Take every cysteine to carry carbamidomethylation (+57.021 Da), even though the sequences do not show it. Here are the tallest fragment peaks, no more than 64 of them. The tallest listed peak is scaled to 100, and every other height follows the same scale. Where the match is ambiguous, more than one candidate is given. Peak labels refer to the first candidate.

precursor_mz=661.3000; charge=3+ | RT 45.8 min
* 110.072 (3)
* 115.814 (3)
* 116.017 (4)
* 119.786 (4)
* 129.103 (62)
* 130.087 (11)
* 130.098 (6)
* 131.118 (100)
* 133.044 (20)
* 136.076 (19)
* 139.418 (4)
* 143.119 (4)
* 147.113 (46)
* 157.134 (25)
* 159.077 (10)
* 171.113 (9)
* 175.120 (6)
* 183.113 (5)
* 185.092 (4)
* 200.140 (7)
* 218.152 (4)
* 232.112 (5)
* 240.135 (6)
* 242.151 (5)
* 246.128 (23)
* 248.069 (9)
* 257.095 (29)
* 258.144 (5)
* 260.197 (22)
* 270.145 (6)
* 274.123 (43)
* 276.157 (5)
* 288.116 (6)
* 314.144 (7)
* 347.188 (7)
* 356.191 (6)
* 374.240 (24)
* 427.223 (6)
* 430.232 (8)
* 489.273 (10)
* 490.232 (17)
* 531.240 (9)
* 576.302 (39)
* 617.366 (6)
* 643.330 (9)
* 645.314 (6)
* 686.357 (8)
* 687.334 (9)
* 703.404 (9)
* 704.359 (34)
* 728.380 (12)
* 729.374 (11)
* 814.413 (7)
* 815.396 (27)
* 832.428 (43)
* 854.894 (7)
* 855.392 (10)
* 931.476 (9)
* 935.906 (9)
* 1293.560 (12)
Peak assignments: 147.113 = y1 +K | 260.197 = y2 +L | 374.240 = y3 +N | 489.273 = y4 +D | 576.302 = y5 +S | 704.359 = y6 +Q | 931.476 = y8 +VQ | 854.894 = y15(2+) | 274.123 = b2 +LC | 129.103 = y1-18 | 130.087 = y1-17 | 687.334 = y6-17 | 814.413 = y7-18 | 815.396 = y7-17 | 246.128 = a2 | 159.077 = SA internal | 240.135 = EK-18 internal | 248.069 = CS internal | 258.144 = EK internal | 356.191 = VQQ internal | 133.044 = C(cam) immonium | 855.392 = y15(2+) M+1
Best hit: LCSAEKN[+0.9840]SCVQQSDNLK
Certainty: 90%
Could also be: none found
Chemical formula: C78H132N24O32S2 | Theoretical neutral mass: 1980.8881 Da | Matched intensity: 50% | Protein match: PHD finger protein 3 (PHF3, Q92576) | Location: 1701-1717 | Measured neutral mass: 1980.878 Da | Order not shown by the fragments: L1-C2, S3-C9, V10-Q11

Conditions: Sample: Homo sapiens. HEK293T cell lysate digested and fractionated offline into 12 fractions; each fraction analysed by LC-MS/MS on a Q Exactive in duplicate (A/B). Experimental condition: strain: HEK293T; material: cells; method: Q Exactive, data-dependent MS/MS. Digestion: trypsin. The experiment used HCD for fragmentation.